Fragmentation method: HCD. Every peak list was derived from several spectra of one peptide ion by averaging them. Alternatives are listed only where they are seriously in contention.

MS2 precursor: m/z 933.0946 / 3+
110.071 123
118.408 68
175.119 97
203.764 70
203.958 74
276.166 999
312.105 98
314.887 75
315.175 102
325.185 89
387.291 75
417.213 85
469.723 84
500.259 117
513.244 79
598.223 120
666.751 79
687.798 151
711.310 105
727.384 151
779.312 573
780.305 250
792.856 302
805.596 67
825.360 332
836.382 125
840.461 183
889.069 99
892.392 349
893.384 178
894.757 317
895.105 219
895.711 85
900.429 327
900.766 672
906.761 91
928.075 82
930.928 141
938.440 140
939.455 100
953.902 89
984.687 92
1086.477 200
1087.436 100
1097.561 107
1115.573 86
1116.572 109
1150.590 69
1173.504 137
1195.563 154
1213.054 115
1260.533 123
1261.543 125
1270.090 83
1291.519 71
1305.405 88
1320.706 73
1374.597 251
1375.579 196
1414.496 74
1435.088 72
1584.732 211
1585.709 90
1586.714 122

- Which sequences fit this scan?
  (+144.10)-S(+79.97)TGQLNLSTSPINSSGHLGC(+57.02)NGDTR [90%]; alternatively (+144.10)-ST(+79.97)GQLNLSTSPINSSGHLGC(+57.02)NGDTR [10%]
The site of the modification is ambiguous.

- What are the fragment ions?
  175.119 is y1, 276.166 is y2, 779.312 is y7, 892.392 is y8, 1086.477 is y10, 1173.504 is y11, 1260.533 is y12, 1374.597 is y13, 687.798 is y13(2+), 1584.732 is y15, 792.856 is y15(2+), 836.382 is y16(2+), 312.105 is b1, 598.223 is b4, 711.310 is b5, 825.360 is b6, 938.440 is b7, 1261.543 is b23(2+), 315.175 is b2-H3PO4, 500.259 is b4-H3PO4, 727.384 is b6-H3PO4, 840.461 is b7-H3PO4, 1115.573 is b10-H3PO4, 1195.563 is b10-H2O, 900.429 is p-H3PO4(3+), 325.185 is int(PIN), 110.071 is immonium H, 780.305 is y7 M+1, 893.384 is y8 M+1, 900.766 is p-H3PO4(3+) M+1, 939.455 is b7 M+1, 1116.572 is b10-H3PO4 M+1, 1375.579 is y13 M+1

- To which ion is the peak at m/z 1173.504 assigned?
  m/z 1173.504 = y11; the last 11 residues (SGHLGCNGDTR), charge 1+.

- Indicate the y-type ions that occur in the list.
  y1, y2, y7, y8, y10, y11, y12, y13, y15 and y16.

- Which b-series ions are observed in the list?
  b1, b4, b5, b6, b7 and b23.